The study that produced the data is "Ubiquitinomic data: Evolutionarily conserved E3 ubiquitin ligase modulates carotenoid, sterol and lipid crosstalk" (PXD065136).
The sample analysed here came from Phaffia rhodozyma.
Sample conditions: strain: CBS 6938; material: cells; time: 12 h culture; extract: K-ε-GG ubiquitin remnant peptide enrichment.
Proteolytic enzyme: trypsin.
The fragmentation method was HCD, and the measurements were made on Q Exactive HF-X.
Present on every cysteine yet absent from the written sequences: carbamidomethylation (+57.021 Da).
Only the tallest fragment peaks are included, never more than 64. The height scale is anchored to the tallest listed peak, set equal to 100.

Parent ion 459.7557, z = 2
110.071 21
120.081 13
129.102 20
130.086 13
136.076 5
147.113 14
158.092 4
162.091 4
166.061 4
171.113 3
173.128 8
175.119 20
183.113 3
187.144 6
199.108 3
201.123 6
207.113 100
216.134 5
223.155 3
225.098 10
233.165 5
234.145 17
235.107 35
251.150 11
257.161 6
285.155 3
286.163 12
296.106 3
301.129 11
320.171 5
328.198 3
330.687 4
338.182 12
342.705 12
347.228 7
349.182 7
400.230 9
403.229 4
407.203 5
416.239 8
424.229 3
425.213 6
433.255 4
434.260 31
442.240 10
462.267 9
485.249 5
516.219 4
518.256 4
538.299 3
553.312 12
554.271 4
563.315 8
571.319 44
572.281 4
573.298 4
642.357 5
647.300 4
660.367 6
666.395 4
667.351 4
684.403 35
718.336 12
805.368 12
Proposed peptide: SFIHSLSK (prob. 0.99)
PTMs: none
Elemental formula: C42H67N11O12
Calculated monoisotopic mass: 917.4971 Da
Error: -0.2 ppm
Matched intensity: 68%
Protein: Synaptic vesicle transporter SVOP and related transporters (Major facilitator superfamily) (A0A0F7SYZ6)
Taxon: Phaffia rhodozyma
Neutral mass: 917.497 Da
Interpreted peaks:
110.07 H immonium
120.08 F immonium
129.10 y1-H2O
130.09 y1-NH3
147.11 y1
207.11 a2
216.13 y2-H2O
223.16 internal IH-CO
225.10 internal HS
234.15 y2
235.11 b2
251.15 internal IH
286.16 y5 2+
320.17 internal IHS-H2O
338.18 internal IHS
342.71 y6 2+
347.23 y3
416.24 y7 2+
425.21 internal HSLS
434.26 y4
485.25 b4
553.31 y5-H2O
554.27 b5-H2O
571.32 y5
572.28 b5
666.40 y6-H2O
667.35 b6-H2O
684.40 y6
Probable second peptide in the scan: LSAEDIDR, charge 2, m/z 459.73; its peaks: y1 175.12, b2 201.12, y3 403.23, y4 518.26, y5 647.30, y6 718.34, y7 805.37